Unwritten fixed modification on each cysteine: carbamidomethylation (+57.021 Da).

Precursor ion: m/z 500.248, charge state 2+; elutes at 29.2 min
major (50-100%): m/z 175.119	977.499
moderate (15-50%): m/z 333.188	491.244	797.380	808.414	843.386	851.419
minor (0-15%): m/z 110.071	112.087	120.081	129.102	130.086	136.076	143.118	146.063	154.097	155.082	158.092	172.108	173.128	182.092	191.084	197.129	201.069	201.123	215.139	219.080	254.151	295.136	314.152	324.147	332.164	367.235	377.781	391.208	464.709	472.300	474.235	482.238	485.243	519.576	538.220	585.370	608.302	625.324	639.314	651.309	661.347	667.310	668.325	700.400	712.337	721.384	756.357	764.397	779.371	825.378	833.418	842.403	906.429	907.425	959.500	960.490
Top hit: MSLLAEASR, carrying a sodium ion in place of a proton (+21.982 Da) at an undetermined site - 90%
Neutral mass: 998.481 Da
Peak identities: 175.119 is y1, 333.188 is y3, 219.080 is b2, 332.164 is b3, 667.310 is b6, 825.378 is b8, 158.092 is y1-17, 538.220 is y5-17, 651.309 is y6-17, 764.397 is y7-17, 851.419 is y8-17, 201.069 is b2-18, 314.152 is b3-18, 191.084 is a2, 639.314 is a6, 797.380 is a8, 491.244 is precursor-18^2, 112.087 is immonium R-17

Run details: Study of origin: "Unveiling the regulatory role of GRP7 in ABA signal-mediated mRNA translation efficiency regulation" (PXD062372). This one is from Arabidopsis thaliana. Experimental condition: material: seedlings, 3 days old; strain: Col-0; genotype: pACTIN2::FLAG-eL18y transgenic; extract: anti-FLAG immunoprecipitate; method: in-gel digest, nanoLC-MS/MS Q Exactive. Peptides were produced with trypsin as the protease. Fragmented by HCD.